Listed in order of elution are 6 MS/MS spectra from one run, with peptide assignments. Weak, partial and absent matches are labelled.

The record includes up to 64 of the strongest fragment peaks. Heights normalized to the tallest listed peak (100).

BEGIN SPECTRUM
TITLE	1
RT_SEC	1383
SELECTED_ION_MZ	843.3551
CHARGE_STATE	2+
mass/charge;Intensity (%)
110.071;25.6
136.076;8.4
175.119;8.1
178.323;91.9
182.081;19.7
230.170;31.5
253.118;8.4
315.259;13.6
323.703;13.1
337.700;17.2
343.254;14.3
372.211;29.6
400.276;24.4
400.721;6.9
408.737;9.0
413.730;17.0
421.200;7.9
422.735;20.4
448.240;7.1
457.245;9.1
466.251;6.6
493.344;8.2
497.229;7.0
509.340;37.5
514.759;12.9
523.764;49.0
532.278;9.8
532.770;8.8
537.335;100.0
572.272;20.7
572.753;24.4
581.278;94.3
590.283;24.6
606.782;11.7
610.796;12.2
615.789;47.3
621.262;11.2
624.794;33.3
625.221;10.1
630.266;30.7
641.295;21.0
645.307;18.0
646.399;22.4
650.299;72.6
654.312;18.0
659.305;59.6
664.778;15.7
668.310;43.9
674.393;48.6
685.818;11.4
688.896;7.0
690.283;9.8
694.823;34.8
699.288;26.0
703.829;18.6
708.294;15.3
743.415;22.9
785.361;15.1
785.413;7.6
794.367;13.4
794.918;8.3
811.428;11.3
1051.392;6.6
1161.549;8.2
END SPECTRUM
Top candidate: (+229.16)-IGHHS(+79.97)TSDDSSAY
ID confidence: 99%
Formula: C64[13C]4H102N18[15N]O29P; Intensity explained: 52%; Backbone bonds with an ion: 8 of 12; Cleavage: one end was not made by the enzyme; Order not shown by the fragments: S5-D8
Annotated peaks:
110.071,immonium H
136.076,immonium Y
182.081,y1
230.170,cleaved tag
253.118,y2
315.259,a1
343.254,b1
400.276,b2
422.735,b6-H3PO4²⁺
466.251,b7-H3PO4²⁺
509.340,a3
523.764,b8-H3PO4²⁺
537.335,b3
572.753,b8²⁺
581.278,b9-H3PO4²⁺
621.262,b9-H2O²⁺
624.794,b10-H3PO4²⁺
630.266,b9²⁺
646.399,a4
664.778,b10-H2O²⁺
668.310,b11-H3PO4²⁺
674.393,b4
703.829,b12-H3PO4²⁺
708.294,b11-H2O²⁺
743.415,b5-H3PO4
794.367,precursor-H3PO4²⁺
1051.392,y10-H3PO4
1161.549,b9-H3PO4

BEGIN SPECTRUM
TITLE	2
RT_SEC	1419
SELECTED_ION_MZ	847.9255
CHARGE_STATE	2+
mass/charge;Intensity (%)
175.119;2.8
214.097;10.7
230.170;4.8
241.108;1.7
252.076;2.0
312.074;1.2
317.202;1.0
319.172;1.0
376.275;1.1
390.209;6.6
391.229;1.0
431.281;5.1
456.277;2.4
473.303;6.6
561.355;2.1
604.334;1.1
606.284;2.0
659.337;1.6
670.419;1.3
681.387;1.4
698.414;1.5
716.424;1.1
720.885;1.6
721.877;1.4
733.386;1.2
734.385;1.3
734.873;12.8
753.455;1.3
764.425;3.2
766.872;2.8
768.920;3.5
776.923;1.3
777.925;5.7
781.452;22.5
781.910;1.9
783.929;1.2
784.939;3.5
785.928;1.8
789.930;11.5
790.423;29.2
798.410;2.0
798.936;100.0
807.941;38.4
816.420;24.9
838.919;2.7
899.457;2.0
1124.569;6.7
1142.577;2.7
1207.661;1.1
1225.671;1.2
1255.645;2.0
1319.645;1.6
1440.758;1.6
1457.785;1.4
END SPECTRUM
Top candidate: (+229.16)-SRPQT(+79.97)PLSEASGR
ID confidence: 99%
Formula: C64[13C]4H117N21[15N]O26P; Intensity explained: 55%; Backbone bonds with an ion: 8 of 12; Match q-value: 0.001; Cleavage: one end was not made by the enzyme; Order not shown by the fragments: P3-Q4, P6-L7, S8-E9, S11-G12
Annotated peaks:
175.119,y1
230.170,cleaved tag
317.202,b1
319.172,y3
390.209,y4
456.277,b2-NH3
473.303,b2
604.334,b9-H3PO4²⁺
606.284,y6
670.419,a4
681.387,b4-NH3
698.414,b4
781.452,b5-H3PO4
798.410,y8-H2O
798.936,precursor-H3PO4²⁺
816.420,y8
838.919,precursor-H2O²⁺
899.457,y9-H3PO4
1124.569,y11-H3PO4
1207.661,b9-H3PO4

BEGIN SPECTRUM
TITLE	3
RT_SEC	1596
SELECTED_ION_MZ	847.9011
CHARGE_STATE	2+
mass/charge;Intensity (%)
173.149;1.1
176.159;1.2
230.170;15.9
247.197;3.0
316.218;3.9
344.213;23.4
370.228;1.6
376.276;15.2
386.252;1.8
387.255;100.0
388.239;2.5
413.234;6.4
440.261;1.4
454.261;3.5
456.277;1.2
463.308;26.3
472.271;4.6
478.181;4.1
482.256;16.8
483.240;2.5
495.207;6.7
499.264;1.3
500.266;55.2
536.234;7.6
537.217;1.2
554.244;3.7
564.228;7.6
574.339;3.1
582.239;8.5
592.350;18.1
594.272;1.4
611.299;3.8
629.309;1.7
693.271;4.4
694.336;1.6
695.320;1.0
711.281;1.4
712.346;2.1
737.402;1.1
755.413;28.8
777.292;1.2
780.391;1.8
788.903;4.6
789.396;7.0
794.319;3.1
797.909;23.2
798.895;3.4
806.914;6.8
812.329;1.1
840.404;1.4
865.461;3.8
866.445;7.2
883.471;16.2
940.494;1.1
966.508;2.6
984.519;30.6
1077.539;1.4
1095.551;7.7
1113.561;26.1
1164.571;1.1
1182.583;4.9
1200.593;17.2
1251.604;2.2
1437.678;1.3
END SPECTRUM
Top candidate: (+229.16)-NC(+47.98)SETQYESK(+229.16)
ID confidence: 90%
Formula: C63[13C]8H113N15[15N]2O28S; Intensity explained: 51%; Backbone bonds with an ion: 9 of 9; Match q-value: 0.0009; Order not shown by the fragments: none
Annotated peaks:
230.170,cleaved tag
316.218,a1
344.213,b1
376.276,y1
463.308,y2
478.181,b2-NH3
495.207,b2
554.244,a3
564.228,b3-H2O
574.339,y3-H2O
582.239,b3
592.350,y3
693.271,b4-H2O
711.281,b4
737.402,y4-H2O
755.413,y4
794.319,b5-H2O
812.329,b5
865.461,y5-H2O
866.445,y5-NH3
883.471,y5
966.508,y6-H2O
984.519,y6
1095.551,y7-H2O
1113.561,y7
1182.583,y8-H2O
1200.593,y8

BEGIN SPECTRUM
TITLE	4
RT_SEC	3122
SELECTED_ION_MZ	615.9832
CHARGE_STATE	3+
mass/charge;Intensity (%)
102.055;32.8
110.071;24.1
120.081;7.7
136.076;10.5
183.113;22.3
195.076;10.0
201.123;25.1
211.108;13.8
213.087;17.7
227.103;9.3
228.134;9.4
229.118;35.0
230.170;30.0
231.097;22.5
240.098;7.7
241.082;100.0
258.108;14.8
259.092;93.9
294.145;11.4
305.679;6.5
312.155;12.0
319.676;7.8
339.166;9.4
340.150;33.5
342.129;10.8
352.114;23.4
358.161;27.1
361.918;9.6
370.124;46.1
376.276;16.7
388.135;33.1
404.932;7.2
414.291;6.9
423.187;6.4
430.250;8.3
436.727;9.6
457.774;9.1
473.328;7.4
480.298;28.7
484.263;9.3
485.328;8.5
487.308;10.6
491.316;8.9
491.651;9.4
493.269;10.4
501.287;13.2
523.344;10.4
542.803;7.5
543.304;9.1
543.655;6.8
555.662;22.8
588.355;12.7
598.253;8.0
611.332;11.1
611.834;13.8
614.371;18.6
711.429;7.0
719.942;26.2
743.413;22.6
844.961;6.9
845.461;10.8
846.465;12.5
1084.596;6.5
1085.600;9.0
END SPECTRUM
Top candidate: (+229.16)-AEAHFSLVHYAGTVD
ID confidence: 60%
Annotated peaks:
102.055,immonium E
110.071,immonium H
120.081,immonium F
136.076,immonium Y
230.170,cleaved tag
319.676,b4²⁺
430.250,b2
436.727,b6²⁺
484.263,b7-H2O²⁺
493.269,b7²⁺
501.287,b3
542.803,b8²⁺
543.304,b8²⁺ isotope
611.332,b9²⁺
611.834,b9²⁺ isotope
1084.596,b8

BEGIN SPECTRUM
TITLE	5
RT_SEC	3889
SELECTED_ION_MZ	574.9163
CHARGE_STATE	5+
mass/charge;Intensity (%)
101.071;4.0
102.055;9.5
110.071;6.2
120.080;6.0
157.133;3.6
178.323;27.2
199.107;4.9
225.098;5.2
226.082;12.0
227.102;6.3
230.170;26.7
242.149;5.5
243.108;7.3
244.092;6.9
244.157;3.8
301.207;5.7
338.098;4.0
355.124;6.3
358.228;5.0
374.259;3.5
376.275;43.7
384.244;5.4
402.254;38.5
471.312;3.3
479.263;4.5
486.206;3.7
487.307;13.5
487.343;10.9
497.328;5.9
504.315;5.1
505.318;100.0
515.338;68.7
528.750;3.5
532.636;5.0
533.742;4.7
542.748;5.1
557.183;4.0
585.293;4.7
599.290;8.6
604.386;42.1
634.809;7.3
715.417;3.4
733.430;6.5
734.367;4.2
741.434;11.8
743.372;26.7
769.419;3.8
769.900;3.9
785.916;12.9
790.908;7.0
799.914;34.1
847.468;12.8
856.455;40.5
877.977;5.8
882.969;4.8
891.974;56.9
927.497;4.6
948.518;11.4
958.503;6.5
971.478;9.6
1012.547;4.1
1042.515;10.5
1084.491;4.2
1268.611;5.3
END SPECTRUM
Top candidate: (+229.16)-ATLPEADGERQ(+0.98)SILAIQNEVEK(+229.16)
ID confidence: 95%
Formula: C118[13C]8H210N30[15N]2O43; Intensity explained: 79%; Backbone bonds with an ion: 15 of 21; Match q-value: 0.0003; Order not shown by the fragments: P4-E5, A6-D7, G8-S12
Annotated peaks:
101.071,immonium Q
102.055,immonium E
199.107,PE-CO internal
226.082,NE-H2O internal
227.102,PE internal
230.170,cleaved tag
242.149,IQ internal
243.108,QN internal
244.092,NE internal
244.157,y2-H2O²⁺
301.207,b1
374.259,a2
376.275,y1
384.244,b2-H2O
402.254,b2
479.263,y6-H2O²⁺
487.307,y2-H2O
487.343,a3
497.328,b3-H2O
505.318,y2
515.338,b3
604.386,y3
715.417,y4-H2O
733.430,y4
734.367,b12-H2O²⁺
741.434,b5
743.372,b12²⁺
790.908,b13-H2O²⁺
799.914,b13²⁺
847.468,y5
856.455,b14²⁺
882.969,b15-H2O²⁺
891.974,b15²⁺
927.497,b7
948.518,b16²⁺
958.503,y6-NH3
1012.547,b17²⁺

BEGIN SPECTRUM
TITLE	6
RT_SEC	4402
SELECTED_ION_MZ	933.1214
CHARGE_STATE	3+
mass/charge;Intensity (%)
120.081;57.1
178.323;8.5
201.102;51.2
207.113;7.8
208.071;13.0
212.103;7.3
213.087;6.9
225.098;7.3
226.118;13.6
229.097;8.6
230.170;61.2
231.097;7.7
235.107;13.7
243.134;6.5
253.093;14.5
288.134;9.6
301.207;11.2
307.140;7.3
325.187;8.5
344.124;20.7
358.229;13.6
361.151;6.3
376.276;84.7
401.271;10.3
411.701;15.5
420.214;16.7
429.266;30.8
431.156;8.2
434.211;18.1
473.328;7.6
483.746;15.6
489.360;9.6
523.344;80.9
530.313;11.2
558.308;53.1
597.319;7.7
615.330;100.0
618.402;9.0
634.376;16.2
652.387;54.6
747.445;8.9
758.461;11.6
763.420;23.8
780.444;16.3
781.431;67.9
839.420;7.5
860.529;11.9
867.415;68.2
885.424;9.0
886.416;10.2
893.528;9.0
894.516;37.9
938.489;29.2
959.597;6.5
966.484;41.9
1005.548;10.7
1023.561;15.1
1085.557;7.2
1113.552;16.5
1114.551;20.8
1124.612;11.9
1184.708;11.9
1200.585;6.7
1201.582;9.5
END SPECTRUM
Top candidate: (+229.16)-EQEGT(+79.97)ESDEGQLPQVLEELK(+229.16) as its M+1 isotope
ID confidence: 55%
Other possibilities: (+229.16)-EQEGTES(+79.97)DEGQLPQVLEELK(+229.16) as its M+1 isotope - 10%
The doubt is over which residue is modified.
Annotated peaks for the leading candidate:
230.170,cleaved tag
376.276,y1
489.360,y2
618.402,y3
747.445,y4
860.529,y5
959.597,y6
1184.708,y8

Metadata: Species: Mus musculus. Experimental condition: strain: C57BL/6J; material: quadriceps muscle; extract: TiO2 phosphopeptide enrichment (acetyl-lysine flow-through); sex: male; mixed groups: young, aged, aged + Corylin, pooled reference. The protein sample was treated with trypsin for digestion. Spectrometer: Orbitrap Fusion Lumos.